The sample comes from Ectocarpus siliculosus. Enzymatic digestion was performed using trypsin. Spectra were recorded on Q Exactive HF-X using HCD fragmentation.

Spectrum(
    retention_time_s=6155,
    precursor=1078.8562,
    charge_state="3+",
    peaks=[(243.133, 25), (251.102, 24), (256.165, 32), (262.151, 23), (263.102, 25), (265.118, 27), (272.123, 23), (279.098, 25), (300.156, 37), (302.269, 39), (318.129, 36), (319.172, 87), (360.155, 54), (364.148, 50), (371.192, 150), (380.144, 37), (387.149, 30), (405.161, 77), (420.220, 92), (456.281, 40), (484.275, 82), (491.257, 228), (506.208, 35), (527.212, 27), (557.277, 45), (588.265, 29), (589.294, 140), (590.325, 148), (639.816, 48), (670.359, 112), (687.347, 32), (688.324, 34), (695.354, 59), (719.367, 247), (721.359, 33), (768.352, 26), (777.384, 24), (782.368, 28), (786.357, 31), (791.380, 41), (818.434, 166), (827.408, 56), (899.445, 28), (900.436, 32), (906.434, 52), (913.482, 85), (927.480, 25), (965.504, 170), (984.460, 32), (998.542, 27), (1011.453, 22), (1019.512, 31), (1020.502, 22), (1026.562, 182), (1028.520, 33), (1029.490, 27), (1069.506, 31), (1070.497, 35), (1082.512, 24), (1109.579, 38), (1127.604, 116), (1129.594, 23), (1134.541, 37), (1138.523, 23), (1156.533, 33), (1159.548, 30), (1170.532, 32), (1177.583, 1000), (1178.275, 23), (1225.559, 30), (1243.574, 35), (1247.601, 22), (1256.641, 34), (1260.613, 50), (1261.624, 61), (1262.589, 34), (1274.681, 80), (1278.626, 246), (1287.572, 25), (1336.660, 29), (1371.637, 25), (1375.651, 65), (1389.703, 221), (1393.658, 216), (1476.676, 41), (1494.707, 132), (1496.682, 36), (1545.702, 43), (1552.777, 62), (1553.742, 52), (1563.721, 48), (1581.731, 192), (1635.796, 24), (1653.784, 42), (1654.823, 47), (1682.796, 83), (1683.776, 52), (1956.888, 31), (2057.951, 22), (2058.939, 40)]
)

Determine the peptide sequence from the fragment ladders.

The precursor is at m/z 1078.8562, its charge is 3+, and its neutral mass is 3233.547 Da.

y fragments, read from the C-terminus, starting with one water and one proton (19.018):
y2 262.151: +243.133 = possibly D + K, or R + S
y3 319.172: +57.021 = G
y4 420.220: +101.048 = T
y5 491.257: +71.037 = A
y6 590.325: +99.068 = V
y7 719.367: +129.042 = E
y8 818.434: +99.067 = V
y9 965.504: +147.070 = F
y11 1177.583: +212.079 = possibly D + P
y12 1278.626: +101.043 = T
y13 1393.658: +115.032 = D
y14 1494.707: +101.049 = T
y15 1581.731: +87.024 = S
y16 1682.796: +101.065 = T
Beyond the last y ion, up to the whole peptide (MH+): 1551.76 = residues not identified by this step

b series, N-terminal residue first, counted from a proton (1.007):
b(n) 256.165: +255.158 = possibly R + V
b(n) 371.192: +115.027 = D
b(n) 484.275: +113.083 = L/I
b(n) 670.359: +186.084 = W
b(n) 913.482: +243.123 = possibly D + K, or R + S
b(n) 1026.562: +113.080 = L/I
b(n) 1127.604: +101.042 = T
b(n) 1274.681: +147.077 = F
b(n) 1389.703: +115.022 = D
b(n) 1552.777: +163.074 = Y

Result: [gap 255.158]DLW[gap 243.123]LTFDYTSTDT[gap 212.079]FVEVATG[gap 243.133], incomplete where a mass is shown. L is written for L/I.

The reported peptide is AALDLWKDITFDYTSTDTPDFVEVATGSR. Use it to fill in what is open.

AAL accounts for the 255.158 gap (calc. 255.158).
KD accounts for the 243.123 gap (calc. 243.122).
PD accounts for the 212.079 gap (calc. 212.080).
SR accounts for the 243.133 gap (calc. 243.133).
Peptide mass: 3233.540 Da (calculated).

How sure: 0.99
Ion assignments: 262.151 y2, 319.172 y3, 420.220 y4, 491.257 y5, 590.325 y6, 719.367 y7, 818.434 y8, 965.504 y9, 1177.583 y11, 589.294 y11^2+, 1278.626 y12, 639.816 y12^2+, 1393.658 y13, 1494.707 y14, 1581.731 y15, 791.380 y15^2+, 1682.796 y16, 256.165 b3, 371.192 b4, 484.275 b5, 670.359 b6, 913.482 b8, 1026.562 b9, 1127.604 b10, 1274.681 b11, 1389.703 b12, 695.354 b12^2+, 1552.777 b13, 827.408 b14^2+, 2057.951 b18, 1029.490 b18^2+, 1260.613 y12-18, 1375.651 y13-18, 688.324 y13-18^2+, 1563.721 y15-18, 782.368 y15-18^2+, 1635.796 b14-18, 1069.506 b19-17^2+, 456.281 a5, 251.102 internal-DY-28, 263.102 internal-FD, 265.118 internal-YT, 279.098 internal-DY, 300.156 internal-ALD, 318.129 internal-TDT, 360.155 internal-PDF, 364.148 internal-TFD, 380.144 internal-DYT, 405.161 internal-TSTD, 527.212 internal-TFDY, 588.265 internal-PDFVE, 1261.624 y12-18 13C, 2058.939 b18 13C